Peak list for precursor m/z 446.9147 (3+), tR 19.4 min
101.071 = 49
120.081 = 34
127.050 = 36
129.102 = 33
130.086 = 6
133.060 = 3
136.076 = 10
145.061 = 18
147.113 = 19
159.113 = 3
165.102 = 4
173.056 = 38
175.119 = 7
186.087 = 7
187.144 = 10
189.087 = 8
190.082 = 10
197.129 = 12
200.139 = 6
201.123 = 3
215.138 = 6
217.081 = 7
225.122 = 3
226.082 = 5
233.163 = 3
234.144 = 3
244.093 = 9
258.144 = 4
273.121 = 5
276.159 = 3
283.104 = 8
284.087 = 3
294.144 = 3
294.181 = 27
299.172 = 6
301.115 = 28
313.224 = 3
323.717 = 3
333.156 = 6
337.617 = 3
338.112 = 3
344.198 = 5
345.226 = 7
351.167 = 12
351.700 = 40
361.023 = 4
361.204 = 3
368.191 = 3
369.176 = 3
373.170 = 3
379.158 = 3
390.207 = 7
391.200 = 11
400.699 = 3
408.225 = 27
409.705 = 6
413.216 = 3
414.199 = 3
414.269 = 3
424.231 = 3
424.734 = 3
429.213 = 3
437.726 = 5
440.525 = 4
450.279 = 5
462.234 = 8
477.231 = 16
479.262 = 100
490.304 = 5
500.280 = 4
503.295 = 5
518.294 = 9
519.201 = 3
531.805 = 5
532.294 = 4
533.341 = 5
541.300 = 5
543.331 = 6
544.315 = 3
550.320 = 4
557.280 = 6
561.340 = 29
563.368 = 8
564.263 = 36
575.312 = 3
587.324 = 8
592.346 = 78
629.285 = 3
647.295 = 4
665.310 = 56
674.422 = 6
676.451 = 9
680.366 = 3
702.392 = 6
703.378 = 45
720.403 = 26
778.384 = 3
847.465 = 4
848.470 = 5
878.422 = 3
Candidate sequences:
* AKITFITSSNEK [almost certain]
Modifications: none; Error: +2.4 ppm; Share of listed intensity explained: 25%; Backbone bonds with an ion: 9 of 11; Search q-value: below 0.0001; Order not fixed by the main ion series: A1-K2, S9-N10
Marked peaks: 120.081 immonium F, 129.102 y1-18, 130.086 y1-17, 147.113 y1, 200.139 b2, 258.144 y2-18, 276.159 y2, 313.224 b3, 333.156 y6^2, 373.170 y3-17, 414.269 b4, 477.231 y4, 490.304 internal KITF, 532.294 b10^2, 533.341 a5, 543.331 b5-18, 544.315 b5-17, 561.340 b5, 564.263 y5, 647.295 y6-18, 665.310 y6, 674.422 b6
Probably mixed in: GDQLANFK/2 at m/z 446.73, with 173.056 b2, 294.181 y2, 301.115 b3, 408.225 y3, 414.199 b4, 479.262 y4, 592.346 y5, 720.403 y6

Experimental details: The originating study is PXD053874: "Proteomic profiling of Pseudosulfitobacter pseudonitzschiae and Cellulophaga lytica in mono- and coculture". The study's record names Cellulophaga lytica and Pseudosulfitobacter pseudonitzschiae. Conditions of this sample: material: cells from agar colonies; medium: RMAR agar (1.2% agar). The protease used was trypsin. Mass spectrometer: Orbitrap Exploris 480. Fragmentation method: HCD.